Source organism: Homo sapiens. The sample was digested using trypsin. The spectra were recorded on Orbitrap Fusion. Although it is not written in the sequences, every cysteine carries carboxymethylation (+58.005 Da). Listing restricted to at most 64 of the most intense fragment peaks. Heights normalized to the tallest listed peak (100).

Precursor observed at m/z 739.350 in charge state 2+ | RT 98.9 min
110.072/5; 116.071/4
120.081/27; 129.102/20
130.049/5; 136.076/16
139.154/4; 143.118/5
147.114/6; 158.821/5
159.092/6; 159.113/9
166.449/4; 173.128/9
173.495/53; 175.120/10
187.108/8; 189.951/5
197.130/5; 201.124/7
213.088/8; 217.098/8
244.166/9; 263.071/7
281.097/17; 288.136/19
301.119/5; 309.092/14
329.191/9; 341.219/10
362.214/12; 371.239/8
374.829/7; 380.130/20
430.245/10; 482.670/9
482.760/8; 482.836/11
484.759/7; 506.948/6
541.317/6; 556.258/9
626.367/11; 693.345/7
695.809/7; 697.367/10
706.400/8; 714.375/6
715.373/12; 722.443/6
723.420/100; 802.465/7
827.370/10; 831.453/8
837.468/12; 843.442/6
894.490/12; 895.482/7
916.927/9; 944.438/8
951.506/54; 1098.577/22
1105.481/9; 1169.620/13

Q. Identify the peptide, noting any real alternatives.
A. FCAFGGNPPVTGPR 99%

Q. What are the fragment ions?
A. y7 = 723.420, y10 = 951.506, Imm-F = 120.081, y11 = 1098.577, b3 = 380.130, a2 = 281.097, b2 = 309.092, y12 = 1169.620, y7++ = 362.214, y8 = 837.468, y9 = 894.490, y6 = 626.367, y1 = 175.120, y4 = 430.245, internal-VT-CO = 173.128, y3 = 329.191, y7-NH3 = 706.400, internal-VT = 201.124, internal-PV = 197.130

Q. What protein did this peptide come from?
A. DNA-directed RNA polymerase I subunit RPA34 (POLR1G, O15446), residues 149 to 162.

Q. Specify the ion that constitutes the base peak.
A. Peak m/z 723.420 -> y7: the last 7 residues (PPVTGPR), charge 1+.